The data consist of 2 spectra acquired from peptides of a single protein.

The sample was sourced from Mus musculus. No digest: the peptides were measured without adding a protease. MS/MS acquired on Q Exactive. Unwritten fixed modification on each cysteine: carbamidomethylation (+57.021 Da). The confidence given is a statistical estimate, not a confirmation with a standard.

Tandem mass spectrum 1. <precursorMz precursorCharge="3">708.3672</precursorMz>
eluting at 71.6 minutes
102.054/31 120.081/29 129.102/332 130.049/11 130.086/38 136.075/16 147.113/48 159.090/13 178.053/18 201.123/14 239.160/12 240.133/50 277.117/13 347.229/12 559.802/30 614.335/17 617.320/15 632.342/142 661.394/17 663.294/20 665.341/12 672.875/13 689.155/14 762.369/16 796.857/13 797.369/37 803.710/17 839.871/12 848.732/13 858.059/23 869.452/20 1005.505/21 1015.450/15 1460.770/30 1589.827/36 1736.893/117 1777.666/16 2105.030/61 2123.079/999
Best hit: (ac)-SEKFEVKDLNMKPGMSLK 99%
Peak identities:
2123.079  p
129.102  y1-H2O
632.342  y6
1736.893  y15
147.113  y1
130.086  y1-NH3
1589.827  y14
102.054  a1
559.802  y10^2
1460.770  y13
120.081  imm. F
1005.505  b8
663.294  b5
614.335  y6-H2O
762.369  b6
617.320  y11^2
347.229  y3
130.049  b1

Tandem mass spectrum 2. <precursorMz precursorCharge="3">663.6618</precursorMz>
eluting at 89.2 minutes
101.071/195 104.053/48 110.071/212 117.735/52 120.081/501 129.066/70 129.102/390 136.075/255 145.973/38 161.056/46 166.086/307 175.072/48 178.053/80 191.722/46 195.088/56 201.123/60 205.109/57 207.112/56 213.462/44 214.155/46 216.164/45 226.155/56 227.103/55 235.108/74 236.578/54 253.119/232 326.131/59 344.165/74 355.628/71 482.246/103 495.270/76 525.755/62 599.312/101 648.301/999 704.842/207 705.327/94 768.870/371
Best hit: GHNQLHYLSMGGLQISSF 99%
Peak identities:
648.301  b12^2
120.081  imm. F
768.870  b14^2
166.086  y1
136.075  imm. Y
253.119  y2
110.071  imm. H
704.842  b13^2
101.071  imm. Q
482.246  b8^2
344.165  b6^2
235.108  y2-H2O
525.755  b9^2
201.123  int LS
195.088  b2
104.053  imm. M
175.072  int SS

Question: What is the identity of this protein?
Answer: Galectin-2 (Lgals2, Q9CQW5).

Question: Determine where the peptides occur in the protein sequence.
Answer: SEKFEVKDLNMKPGMSLK (2-19), GHNQLHYLSMGGLQISSF (110-127).

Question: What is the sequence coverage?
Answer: In residues: 36 of 130, or 28%.